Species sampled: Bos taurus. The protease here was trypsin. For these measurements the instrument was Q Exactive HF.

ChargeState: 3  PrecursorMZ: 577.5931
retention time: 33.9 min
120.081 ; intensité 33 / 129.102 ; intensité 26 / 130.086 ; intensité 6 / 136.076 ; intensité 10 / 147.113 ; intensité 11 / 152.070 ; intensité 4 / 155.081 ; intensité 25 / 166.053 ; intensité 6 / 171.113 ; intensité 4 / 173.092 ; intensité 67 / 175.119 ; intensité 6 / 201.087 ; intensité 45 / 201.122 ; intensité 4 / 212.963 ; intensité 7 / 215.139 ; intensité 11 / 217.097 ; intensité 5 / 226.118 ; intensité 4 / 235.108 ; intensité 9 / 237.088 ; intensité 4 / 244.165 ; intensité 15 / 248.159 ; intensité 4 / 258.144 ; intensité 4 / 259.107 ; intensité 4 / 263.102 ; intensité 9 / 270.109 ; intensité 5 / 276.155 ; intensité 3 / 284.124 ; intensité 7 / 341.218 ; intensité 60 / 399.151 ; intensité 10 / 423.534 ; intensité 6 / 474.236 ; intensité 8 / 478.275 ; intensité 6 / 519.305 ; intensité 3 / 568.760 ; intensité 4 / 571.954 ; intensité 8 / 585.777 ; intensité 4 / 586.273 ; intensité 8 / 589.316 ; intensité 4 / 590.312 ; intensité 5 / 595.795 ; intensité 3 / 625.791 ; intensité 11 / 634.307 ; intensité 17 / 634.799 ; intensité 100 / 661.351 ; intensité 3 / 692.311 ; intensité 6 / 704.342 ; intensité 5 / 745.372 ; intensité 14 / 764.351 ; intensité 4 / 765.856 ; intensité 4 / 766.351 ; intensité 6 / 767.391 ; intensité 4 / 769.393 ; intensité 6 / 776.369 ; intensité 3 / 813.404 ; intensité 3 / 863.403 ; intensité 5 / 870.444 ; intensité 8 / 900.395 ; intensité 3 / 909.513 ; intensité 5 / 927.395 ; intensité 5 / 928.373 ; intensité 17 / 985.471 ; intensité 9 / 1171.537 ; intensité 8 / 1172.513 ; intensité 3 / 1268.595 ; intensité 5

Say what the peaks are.
147.113 = y1 +K; 244.165 = y2 +P; 341.218 = y3 +P; 171.113 = y3 2+; 478.275 = y4 +H; 769.393 = y6 +YQ; 870.444 = y7 +T; 985.471 = y8 +D; 1171.537 = y10 +GQ(+0.98); 586.273 = y10 2+; 1268.595 = y11 +P; 634.799 = y11 2+; 692.311 = y12 2+ +D; 201.087 = b2 +AE; 129.102 = y1-H2O; 130.086 = y1-NH3; 589.316 = y5-NH3; 625.791 = y11-H2O 2+; 173.092 = a2; 155.081 = int. PG; 235.108 = int. FD-CO; 263.102 = int. FD; 270.109 = int. DPG; 284.124 = int. PGQ(+0.98); 399.151 = int. DPGQ(+0.98); 120.081 = F immonium; 136.076 = Y immonium

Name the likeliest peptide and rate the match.
1. AEFDPGQ(+0.98)DTYQHPPK (0.98)